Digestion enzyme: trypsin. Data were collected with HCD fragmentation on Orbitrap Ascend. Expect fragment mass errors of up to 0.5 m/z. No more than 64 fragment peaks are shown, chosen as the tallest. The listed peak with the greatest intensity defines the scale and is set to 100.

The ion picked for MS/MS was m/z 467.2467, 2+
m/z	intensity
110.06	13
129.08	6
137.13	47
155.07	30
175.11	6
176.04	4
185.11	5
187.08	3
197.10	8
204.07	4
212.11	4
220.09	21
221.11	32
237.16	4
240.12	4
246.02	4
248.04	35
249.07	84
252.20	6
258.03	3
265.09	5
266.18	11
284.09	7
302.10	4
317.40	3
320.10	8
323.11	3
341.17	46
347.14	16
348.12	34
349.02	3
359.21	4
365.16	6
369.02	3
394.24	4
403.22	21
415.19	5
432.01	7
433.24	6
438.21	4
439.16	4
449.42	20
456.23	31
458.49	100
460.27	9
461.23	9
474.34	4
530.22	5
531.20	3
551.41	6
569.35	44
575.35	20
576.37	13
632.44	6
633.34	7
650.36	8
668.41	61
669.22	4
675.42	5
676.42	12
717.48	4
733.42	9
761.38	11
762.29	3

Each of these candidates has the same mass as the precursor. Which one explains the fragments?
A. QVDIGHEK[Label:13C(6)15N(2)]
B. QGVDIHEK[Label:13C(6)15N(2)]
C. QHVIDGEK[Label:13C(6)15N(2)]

C

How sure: 0.99
Interpreted peaks: 110.06 (imm(H)); 137.13 (y1-H2O); 155.07 (y1); 248.04 (b2-H2O); 249.07 (b2-NH3); 266.18 (b2); 341.17 (y3); 347.14 (b3-H2O); 348.12 (b3-NH3); 365.16 (b3); 403.22 (y7²⁺); 438.21 (y4-H2O); 456.23 (y4); 458.49 (precursor-H2O²⁺); 460.27 (b4-H2O); 551.41 (y5-H2O); 569.35 (y5); 575.35 (b5-H2O); 632.44 (b6-H2O); 633.34 (b6-NH3); 668.41 (y6); 669.22 (y6+i); 761.38 (b7-H2O)